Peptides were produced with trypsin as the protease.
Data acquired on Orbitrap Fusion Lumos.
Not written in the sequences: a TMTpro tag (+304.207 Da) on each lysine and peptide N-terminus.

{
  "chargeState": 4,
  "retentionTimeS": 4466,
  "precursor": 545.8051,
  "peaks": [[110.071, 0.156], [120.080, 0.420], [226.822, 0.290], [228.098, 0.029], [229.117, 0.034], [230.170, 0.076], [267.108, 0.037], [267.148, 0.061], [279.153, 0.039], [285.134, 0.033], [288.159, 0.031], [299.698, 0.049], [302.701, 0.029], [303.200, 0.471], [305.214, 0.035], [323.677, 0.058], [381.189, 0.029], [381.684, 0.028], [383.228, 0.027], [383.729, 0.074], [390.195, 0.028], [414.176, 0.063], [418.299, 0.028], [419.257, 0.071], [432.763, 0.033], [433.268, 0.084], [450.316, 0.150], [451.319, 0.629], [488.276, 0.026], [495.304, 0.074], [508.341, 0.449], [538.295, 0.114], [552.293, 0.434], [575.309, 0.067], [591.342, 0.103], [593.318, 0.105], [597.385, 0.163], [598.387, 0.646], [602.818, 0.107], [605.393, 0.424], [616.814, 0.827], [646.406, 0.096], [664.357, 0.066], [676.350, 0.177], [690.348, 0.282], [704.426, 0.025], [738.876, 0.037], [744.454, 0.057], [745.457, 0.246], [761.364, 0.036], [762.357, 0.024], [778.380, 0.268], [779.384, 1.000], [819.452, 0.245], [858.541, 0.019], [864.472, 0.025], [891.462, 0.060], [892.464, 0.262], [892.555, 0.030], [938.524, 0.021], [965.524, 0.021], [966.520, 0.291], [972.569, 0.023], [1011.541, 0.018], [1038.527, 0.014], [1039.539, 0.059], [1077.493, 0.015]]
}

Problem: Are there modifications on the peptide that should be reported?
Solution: None to report.

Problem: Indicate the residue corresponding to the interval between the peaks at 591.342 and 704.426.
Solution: The gap comes to 113.084. The residue that fits is leucine or isoleucine (L/I), residue mass 113.084.

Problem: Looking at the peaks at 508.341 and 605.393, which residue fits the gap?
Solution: A gap of 97.052 fits proline (P), residue mass 97.053.

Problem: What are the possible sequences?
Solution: QSALDFHEFPVPGK (confident)

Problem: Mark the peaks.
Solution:
m/z 451.319: y1
m/z 508.341: y2
m/z 605.393: y3
m/z 303.200: y3^2
m/z 433.268: b1
m/z 591.342: b3
m/z 704.426: b4
m/z 819.452: b5
m/z 966.520: b6
m/z 552.293: b7^2
m/z 616.814: b8^2
m/z 690.348: b9^2
m/z 738.876: b10^2
m/z 938.524: a6
m/z 229.117: int. LD
m/z 267.108: int. HE
m/z 285.134: int. FH
m/z 414.176: int. FHE
m/z 110.071: immonium H
m/z 120.080: immonium F
m/z 305.214: whole tag
Probable co-eluting peptide: NSSADLFFK (3+, m/z 546.31): b3 593.318, y2 598.387, b4 664.357, y3 745.457, b5 779.384, y4 858.541, b6 892.464, b7 1039.539